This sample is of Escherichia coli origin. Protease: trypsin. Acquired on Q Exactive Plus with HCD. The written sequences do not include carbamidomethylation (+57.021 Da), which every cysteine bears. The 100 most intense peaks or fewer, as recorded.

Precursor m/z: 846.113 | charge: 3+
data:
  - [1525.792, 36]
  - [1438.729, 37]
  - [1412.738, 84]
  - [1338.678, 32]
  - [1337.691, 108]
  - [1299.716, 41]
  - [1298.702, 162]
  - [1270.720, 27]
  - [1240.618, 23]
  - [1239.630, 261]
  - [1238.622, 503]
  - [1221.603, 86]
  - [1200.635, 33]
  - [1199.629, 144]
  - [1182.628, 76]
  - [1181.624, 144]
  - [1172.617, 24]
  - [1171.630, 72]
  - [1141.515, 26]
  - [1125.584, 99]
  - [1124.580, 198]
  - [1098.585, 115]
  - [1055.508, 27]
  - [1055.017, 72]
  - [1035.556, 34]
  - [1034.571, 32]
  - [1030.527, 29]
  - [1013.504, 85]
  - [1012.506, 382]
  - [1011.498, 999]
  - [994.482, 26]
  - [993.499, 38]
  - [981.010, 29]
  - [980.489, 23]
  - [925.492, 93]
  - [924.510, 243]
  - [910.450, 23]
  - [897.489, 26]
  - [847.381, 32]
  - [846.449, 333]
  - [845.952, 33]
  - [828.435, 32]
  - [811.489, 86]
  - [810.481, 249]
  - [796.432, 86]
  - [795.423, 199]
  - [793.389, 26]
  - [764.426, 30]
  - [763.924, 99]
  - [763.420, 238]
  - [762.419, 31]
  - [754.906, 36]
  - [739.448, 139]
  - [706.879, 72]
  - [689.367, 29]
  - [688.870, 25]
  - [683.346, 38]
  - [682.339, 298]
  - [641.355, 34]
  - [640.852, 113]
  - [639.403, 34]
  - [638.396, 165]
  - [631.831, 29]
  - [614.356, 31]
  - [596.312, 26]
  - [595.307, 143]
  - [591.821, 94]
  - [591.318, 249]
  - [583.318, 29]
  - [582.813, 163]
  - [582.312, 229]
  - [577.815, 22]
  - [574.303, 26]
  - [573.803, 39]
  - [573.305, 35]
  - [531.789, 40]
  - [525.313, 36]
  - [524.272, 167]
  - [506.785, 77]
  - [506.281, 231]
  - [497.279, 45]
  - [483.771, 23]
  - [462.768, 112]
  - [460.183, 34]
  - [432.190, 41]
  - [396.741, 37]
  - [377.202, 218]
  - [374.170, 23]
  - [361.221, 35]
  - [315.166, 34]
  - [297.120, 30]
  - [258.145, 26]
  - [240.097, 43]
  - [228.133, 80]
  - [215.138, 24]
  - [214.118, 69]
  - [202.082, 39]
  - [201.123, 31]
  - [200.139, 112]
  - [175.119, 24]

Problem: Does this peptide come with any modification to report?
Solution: None to report.

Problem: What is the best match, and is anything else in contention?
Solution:
  RPSLALTANSSTVNISELSAFTEK (very high)

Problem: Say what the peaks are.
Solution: 1011.50 y9+; 1238.62 y11+; 1012.51 y9+ iso1; 682.34 y6+; 1239.63 y11+ iso1; 591.32 b12-H2O++; 810.48 b8+; 763.42 b15++; 506.28 b10++; 377.20 y3+; 795.42 y7+; 1124.58 y10+; 524.27 y4+; 638.40 b6+; 1298.70 b13+; 1181.62 b12-H2O+; 1199.63 b12+; 595.31 y5+; 739.45 b7+; 1098.59 b11+; 640.85 b13-H2O++; 200.14 int(NI-CO); 462.77 b9++; 1337.69 y12+; 1125.58 y10+ iso1; 763.92 b15++ iso1; 591.82 b12-H2O++ iso1; 796.43 y7+ iso1; 1221.60 y11-NH3+; 811.49 b8+ iso1; 1013.50 y9+ iso2; 1412.74 b14+; 228.13 int(NI); 506.79 b10++ iso1; 1182.63 b12-H2O+ iso1; 706.88 b14++; 214.12 int(VN); 497.28 b10-H2O++; 1299.72 b13+ iso1; 202.08 int(NS); 683.35 y6+ iso1; 396.74 b8-H2O++; 1438.73 y13+; 525.31 b5+; 754.91 b15-NH3++; 361.22 b7-H2O++; 315.17 int(TVN); 639.40 b6+ iso1; 641.36 b13-H2O++ iso1; 1200.64 b12+ iso1; 201.12 int(SL); 764.43 b15++ iso2; 258.15 y2-H2O+; 596.31 y5+ iso1; 215.14 int(LT)

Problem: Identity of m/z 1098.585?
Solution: Peak m/z 1098.585 -> b11+: the first 11 residues (RPSLALTANSS), charge 1+.